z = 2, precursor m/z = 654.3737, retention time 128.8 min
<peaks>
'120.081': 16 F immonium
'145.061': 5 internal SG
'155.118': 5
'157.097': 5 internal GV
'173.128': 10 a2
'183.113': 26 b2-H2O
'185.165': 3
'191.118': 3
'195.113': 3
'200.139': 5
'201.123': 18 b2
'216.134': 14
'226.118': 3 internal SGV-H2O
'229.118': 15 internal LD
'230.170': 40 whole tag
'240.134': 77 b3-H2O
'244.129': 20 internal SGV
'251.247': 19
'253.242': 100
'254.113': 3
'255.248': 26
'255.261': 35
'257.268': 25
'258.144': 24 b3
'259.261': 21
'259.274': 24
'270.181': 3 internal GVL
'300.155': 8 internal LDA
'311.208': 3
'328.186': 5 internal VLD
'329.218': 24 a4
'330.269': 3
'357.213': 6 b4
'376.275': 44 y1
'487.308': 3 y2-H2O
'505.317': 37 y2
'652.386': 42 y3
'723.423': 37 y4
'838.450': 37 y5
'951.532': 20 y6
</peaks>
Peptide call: LSGVLDAFEK(+229.16)
Match confidence: 0.99
Chemical formula: C57[13C]4H99N12[15N]O18
Protein: Oligomycin sensitivity conferral protein (MGAL_10B052237, A0A8B6F8A8)
Species: Mytilus galloprovincialis
Measured neutral mass: 1306.733 Da

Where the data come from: The sample under study is from Mytilus galloprovincialis. Recorded for this sample: material: oocytes; multiplexed conditions: seawater control, DMSO 1.5 M, ethylene glycol 1.5 M, each cryoprotectant with flash freezing or monitored slow freezing; fraction: 3. Enzyme used for proteolysis: trypsin. The spectra were recorded on LTQ Orbitrap Elite.